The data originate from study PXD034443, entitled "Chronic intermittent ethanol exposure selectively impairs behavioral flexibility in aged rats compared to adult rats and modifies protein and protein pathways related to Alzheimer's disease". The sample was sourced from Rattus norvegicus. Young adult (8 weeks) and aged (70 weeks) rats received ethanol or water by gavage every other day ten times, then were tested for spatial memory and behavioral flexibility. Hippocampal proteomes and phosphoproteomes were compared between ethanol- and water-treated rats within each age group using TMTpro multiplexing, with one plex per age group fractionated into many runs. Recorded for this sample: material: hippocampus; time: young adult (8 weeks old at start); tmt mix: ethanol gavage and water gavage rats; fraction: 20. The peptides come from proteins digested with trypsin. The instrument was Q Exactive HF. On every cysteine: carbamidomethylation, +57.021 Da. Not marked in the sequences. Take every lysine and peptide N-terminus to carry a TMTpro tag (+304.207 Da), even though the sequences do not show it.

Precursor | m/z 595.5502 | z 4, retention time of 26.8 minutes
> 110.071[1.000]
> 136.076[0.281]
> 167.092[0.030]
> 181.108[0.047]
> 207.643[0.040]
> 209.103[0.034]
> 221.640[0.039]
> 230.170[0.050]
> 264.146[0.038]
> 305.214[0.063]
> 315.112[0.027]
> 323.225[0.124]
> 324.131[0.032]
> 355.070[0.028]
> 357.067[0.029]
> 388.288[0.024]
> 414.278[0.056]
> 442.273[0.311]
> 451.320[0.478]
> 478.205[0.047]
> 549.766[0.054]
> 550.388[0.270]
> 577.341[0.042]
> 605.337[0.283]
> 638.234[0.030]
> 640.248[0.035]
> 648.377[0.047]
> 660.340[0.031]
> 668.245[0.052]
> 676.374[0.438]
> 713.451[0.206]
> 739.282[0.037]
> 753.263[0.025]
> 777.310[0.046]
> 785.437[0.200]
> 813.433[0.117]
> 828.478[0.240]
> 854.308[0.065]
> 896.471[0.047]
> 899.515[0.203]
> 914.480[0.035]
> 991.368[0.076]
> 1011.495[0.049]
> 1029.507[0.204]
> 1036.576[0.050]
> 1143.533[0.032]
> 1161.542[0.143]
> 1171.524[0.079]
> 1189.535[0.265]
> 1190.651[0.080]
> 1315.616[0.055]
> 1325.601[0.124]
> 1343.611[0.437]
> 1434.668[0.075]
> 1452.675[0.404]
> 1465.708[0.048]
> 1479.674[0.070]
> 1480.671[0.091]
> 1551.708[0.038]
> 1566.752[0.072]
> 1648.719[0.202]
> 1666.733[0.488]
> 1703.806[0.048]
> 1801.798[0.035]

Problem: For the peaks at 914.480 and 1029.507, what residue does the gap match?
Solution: Here the gap is 115.027, a match for aspartate (D) with its residue mass of 115.027.

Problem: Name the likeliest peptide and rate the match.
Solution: HYAHTDCPGHADYVK 99%

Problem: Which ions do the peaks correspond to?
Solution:
451.320  y1
550.388  y2
713.451  y3
828.478  y4
899.515  y5
1036.576  y6
1190.651  y8
1465.708  y10
1566.752  y11
1703.806  y12
442.273  b1
221.640  b1^2+
605.337  b2
676.374  b3
813.433  b4
914.480  b5
1029.507  b6
1189.535  b7
1343.611  b9
1480.671  b10
1551.708  b11
1666.733  b12
896.471  b5-H2O
1011.495  b6-H2O
1171.524  b7-H2O
1325.601  b9-H2O
1648.719  b12-H2O
414.278  a1
577.341  a2
648.377  a3
785.437  a4
1161.542  a7
1315.616  a9
1452.675  a10
181.108  internal-AH-CO
209.103  internal-AH
315.112  internal-CPG
324.131  internal-HAD
478.205  internal-PGHAD
110.071  H immonium
136.076  Y immonium
305.214  whole tag